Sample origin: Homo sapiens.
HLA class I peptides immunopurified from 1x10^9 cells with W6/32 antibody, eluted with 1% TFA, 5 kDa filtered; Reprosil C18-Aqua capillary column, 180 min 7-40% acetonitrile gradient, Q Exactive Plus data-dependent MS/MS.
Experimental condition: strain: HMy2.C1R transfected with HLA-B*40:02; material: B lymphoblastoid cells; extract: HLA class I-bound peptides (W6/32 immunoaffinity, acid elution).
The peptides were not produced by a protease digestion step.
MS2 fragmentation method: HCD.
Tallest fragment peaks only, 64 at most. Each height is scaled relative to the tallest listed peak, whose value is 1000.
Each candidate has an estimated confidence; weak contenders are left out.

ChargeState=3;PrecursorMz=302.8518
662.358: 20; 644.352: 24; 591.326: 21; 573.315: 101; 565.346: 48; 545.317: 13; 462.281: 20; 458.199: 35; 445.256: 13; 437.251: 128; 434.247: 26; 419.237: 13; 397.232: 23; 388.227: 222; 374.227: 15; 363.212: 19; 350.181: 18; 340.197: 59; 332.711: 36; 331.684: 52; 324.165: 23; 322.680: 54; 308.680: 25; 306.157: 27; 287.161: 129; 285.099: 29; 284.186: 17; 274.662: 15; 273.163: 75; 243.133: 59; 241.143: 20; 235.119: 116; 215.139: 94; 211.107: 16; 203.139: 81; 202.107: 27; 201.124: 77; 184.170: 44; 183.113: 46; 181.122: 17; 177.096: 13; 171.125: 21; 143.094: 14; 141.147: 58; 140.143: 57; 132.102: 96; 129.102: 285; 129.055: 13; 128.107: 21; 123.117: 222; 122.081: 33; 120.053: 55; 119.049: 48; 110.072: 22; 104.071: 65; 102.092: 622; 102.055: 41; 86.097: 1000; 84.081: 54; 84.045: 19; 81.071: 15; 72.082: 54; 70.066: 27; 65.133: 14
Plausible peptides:
#1 LEVKPHAL, probability 99%
Modified residues: none | Theoretical neutral mass: 905.5335 Da | Bonds covered: 7 of 7 | Species: Homo sapiens | Residues whose order the peaks leave open: none
Fragment ions: 132.102 [y1] | 203.139 [y2] | 340.197 [y3] | 437.251 [y4] | 565.346 [y5] | 332.711 [y6^2] | 397.232 [y7^2] | 243.133 [b2] | 388.227 [b7^2] | 419.237 [y4-H2O] | 274.662 [y5-NH3^2] | 215.139 [a2] | 235.119 [int(PH)] | 306.157 [int(PHA)] | 363.212 [int(KPH)] | 462.281 [int(VKPH)] | 70.066 [imm. P] | 72.082 [imm. V] | 84.045 [imm. E-H2O] | 84.081 [imm. K-NH3] | 86.097 [imm. L/I] | 102.055 [imm. E] | 110.072 [imm. H]